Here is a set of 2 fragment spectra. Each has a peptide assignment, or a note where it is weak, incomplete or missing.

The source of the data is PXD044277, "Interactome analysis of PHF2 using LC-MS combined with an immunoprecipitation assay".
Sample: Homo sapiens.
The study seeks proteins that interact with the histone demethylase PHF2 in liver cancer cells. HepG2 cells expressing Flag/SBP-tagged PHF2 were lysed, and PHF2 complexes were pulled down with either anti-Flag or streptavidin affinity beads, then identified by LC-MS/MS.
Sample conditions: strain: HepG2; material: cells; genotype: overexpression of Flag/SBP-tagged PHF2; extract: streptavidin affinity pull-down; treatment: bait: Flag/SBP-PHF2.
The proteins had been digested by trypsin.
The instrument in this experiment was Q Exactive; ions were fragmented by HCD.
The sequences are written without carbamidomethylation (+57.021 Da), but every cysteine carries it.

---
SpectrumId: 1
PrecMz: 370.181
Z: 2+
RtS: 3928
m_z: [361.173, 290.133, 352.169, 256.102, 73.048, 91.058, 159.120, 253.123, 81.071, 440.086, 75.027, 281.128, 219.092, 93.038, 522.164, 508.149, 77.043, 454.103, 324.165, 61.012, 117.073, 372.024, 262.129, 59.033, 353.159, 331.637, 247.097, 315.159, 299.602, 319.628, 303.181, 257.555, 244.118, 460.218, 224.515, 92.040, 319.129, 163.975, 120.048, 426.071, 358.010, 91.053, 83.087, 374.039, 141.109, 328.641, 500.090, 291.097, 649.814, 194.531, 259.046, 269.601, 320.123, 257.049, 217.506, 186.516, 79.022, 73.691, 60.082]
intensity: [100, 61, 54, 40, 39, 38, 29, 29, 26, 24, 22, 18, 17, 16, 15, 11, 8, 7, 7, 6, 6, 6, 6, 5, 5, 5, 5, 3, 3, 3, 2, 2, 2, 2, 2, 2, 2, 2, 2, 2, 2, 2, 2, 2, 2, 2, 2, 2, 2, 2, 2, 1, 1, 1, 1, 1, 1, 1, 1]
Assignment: no reliable match

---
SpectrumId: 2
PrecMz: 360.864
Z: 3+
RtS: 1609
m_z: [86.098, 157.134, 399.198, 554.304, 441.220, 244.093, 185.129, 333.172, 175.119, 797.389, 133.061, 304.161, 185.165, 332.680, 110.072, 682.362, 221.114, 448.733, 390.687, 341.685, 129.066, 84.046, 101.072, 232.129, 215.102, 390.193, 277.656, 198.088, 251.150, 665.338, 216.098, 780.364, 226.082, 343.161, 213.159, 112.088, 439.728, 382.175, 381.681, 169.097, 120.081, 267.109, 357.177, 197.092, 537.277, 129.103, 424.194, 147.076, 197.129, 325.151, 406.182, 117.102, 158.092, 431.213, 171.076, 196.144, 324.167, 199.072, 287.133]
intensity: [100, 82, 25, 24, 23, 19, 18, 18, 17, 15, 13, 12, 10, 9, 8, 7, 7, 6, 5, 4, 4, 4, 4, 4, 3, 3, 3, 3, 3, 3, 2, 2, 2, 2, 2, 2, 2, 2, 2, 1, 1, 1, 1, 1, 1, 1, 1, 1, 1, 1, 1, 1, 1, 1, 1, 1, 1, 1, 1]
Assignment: no reliable match